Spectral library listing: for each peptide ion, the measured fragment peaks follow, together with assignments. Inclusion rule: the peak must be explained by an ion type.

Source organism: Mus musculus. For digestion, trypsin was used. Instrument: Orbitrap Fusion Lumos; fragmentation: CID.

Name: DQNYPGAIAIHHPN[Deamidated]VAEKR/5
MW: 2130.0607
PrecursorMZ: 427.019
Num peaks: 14
244.092 162 b2
301.684 114 y5++
363.524 104 y9+++
401.219 198 y10+++
407.724 102 y7++
462.593 800 y12+++
486.272 384 y13+++
505.280 999 y14+++
521.198 457 b4
537.630 728 y15+++
544.783 110 y9++
602.362 96 y5
675.272 176 b6
746.309 250 b7
Estimated probability: 0.95